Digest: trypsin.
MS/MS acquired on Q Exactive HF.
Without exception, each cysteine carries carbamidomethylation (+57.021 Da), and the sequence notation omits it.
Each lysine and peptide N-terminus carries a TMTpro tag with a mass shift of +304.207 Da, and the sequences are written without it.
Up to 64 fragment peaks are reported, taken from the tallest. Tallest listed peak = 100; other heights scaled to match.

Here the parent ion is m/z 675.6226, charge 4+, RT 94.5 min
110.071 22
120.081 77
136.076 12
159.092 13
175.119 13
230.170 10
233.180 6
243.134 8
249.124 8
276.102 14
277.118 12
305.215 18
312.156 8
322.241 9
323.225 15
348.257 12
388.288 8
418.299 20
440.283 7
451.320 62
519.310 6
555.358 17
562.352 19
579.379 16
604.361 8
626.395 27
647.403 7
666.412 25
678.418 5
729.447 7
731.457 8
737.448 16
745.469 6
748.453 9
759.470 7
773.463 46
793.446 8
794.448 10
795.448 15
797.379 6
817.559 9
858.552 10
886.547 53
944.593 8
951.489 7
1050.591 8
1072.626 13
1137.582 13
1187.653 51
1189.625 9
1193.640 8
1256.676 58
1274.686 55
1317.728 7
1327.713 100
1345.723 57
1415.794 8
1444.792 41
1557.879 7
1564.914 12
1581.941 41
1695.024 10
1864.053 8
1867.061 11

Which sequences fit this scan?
{"LHAFIWDSAVLEFEASQK": "99%"}

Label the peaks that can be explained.
1327.713,b9-18
120.081,immonium F
451.320,y1
1256.676,b8-18
1345.723,b9
1274.686,b8
886.547,b5
1187.653,b7
773.463,b4
1444.792,b10
626.395,b3
666.412,y3
110.071,immonium H
418.299,b1
562.352,y2-17
305.215,cleaved tag
555.358,b2
579.379,y2
737.448,y4
159.092,immonium W
1072.626,b6
277.118,int EF
858.552,a5
243.134,int LE
249.124,int EF-28
1317.728,a9
1557.879,b11
745.469,a4

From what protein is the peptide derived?
Glutamate receptor ionotropic, NMDA 1 (Grin1, P35439), residues 726 to 743.

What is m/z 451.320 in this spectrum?
m/z 451.320 is assigned as y1, that is, the last residue (K), charge 1+.

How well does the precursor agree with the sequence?
Theory gives m/z 675.6227; the error is then -0.1 ppm.